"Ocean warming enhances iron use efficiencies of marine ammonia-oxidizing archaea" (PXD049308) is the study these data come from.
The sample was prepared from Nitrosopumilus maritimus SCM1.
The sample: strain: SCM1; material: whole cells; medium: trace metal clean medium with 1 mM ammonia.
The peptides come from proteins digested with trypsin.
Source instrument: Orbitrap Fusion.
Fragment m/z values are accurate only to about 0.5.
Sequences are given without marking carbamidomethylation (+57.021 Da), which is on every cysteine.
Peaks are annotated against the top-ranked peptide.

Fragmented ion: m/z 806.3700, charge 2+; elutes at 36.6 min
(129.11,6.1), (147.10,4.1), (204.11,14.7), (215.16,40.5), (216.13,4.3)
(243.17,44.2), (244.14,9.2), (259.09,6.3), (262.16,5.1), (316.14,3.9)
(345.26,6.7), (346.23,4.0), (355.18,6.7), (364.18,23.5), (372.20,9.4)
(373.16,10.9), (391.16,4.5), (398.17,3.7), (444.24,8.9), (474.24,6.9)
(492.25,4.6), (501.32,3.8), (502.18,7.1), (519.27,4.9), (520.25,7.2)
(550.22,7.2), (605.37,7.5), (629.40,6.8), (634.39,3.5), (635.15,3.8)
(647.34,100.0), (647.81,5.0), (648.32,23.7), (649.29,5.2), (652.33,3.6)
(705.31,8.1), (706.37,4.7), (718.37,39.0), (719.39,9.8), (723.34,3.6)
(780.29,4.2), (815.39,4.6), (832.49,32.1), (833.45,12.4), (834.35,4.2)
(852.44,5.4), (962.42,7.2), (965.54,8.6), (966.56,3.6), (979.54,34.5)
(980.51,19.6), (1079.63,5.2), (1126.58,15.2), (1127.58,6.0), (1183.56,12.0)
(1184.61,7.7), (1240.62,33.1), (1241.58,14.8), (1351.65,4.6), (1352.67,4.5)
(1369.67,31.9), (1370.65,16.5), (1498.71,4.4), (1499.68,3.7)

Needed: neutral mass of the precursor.
The neutral mass is 1610.725 Da, from (m/z − 1.00728) × 2.

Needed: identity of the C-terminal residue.
Lysine [K].

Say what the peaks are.
| m/z | ion |
|---|---|
| 147.10 | y1 |
| 204.11 | y2 |
| 364.18 | y3 |
| 550.22 | y4 |
| 647.34 | y5 |
| 718.37 | y6 |
| 832.49 | y7 |
| 979.54 | y8 |
| 1126.58 | y9 |
| 1183.56 | y10 |
| 1240.62 | y11 |
| 1369.67 | y12 |
| 1498.71 | y13 |
| 243.17 | b2 |
| 372.20 | b3 |
| 780.29 | b7 |
| 965.54 | b9 |
| 129.11 | y1-18 |
| 629.40 | y5-18 |
| 815.39 | y7-17 |
| 962.42 | y8-17 |
| 1351.65 | y12-18 |
| 355.18 | b3-17 |
| 215.16 | a2 |
| 605.37 | a6 |
| 719.39 | y6 M+1 |
| 833.45 | y7 M+1 |
| 966.56 | b9 M+1 |
| 980.51 | y8 M+1 |
| 1127.58 | y9 M+1 |
| 1184.61 | y10 M+1 |
| 1241.58 | y11 M+1 |
| 1370.65 | y12 M+1 |
| 1499.68 | y13 M+1 |

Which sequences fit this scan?
IEEGGFFNAPWCGK (0.99)